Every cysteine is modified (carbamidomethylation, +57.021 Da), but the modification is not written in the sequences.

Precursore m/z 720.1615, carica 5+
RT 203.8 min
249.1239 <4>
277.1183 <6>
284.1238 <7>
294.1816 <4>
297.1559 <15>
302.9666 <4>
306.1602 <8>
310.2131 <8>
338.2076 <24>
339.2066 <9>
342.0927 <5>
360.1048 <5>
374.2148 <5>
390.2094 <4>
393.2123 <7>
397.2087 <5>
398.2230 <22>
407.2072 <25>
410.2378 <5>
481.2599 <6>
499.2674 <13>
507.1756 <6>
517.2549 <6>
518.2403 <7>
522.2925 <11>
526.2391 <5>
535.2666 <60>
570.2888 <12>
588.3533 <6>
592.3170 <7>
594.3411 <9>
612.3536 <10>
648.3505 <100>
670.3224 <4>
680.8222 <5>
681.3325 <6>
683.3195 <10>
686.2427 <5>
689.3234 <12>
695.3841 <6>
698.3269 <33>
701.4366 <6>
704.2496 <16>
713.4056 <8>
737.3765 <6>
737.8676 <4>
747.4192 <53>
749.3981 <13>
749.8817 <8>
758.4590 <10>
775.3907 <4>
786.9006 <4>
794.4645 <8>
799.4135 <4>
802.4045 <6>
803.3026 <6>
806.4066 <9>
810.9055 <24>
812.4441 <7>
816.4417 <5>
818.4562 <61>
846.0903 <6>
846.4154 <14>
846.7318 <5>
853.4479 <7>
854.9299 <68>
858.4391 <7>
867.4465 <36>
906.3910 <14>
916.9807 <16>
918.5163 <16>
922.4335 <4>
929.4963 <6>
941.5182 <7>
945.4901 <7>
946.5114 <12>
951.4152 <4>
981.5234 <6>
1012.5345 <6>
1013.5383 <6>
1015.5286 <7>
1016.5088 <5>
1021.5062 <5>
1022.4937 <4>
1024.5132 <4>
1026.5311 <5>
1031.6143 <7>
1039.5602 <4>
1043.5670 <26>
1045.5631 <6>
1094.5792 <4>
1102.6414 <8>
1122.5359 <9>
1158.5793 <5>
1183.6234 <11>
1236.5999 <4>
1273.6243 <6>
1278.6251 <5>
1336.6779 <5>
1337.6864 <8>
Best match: LFHTLTVEASTHPDALVGTGFEDDPQAVLQTMR [confident, 99%]
Chemical formula: C158H246N42O52S; Precursor mass error: +2.6 ppm; Explained intensity: 58%; Cleavages seen: 23 of 32; Protein match: Sulfhydryl oxidase 2 (QSOX2, Q6ZRP7); Position in protein: 435-467; Observed mass: 3595.771 Da; Order not shown by the fragments: L1-H3, V7-E8, S10-H12, P13-D14, T19-G20, F21-E22, M32-R33
Peak identities: internal-FE-28 (249.1239); internal-FE (277.1183); internal-PDA (284.1238); internal-PQA (297.1559); y2 (306.1602); internal-EDD-18 (342.0927); internal-EDD (360.1048); y6(2+) (374.2148); internal-PDAL (397.2087); b3 (398.2230); y3 (407.2072); b4-18 (481.2599); b4 (499.2674); internal-FEDD (507.1756); b14(3+) (517.2549); y4-17 (518.2403); y9(2+) (522.2925); y4 (535.2666); b5-18 (594.3411); b5 (612.3536); y5 (648.3505); b6-18 (695.3841); b6 (713.4056); y6 (747.4192); b14(2+) (775.3907); b7-18 (794.4645); b15(2+) (810.9055); y7 (818.4562); b16-18(2+) (858.4391); b16(2+) (867.4465); b17(2+) (916.9807); y8-17 (929.4963); b8 (941.5182); b18(2+) (945.4901); y8 (946.5114); b9 (1012.5345); b9 iso1 (1013.5383); b20-18(2+) (1015.5286); b29(3+) (1021.5062); b20(2+) (1024.5132); y9-17 (1026.5311); y9 (1043.5670); y10 (1158.5793); y11 (1273.6243); b12 (1337.6864)

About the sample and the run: Organism: Homo sapiens. Conditions of this sample: material: cell line; strain: OVCAR5. Peptides were produced with trypsin as the protease. How were the ions fragmented? By HCD.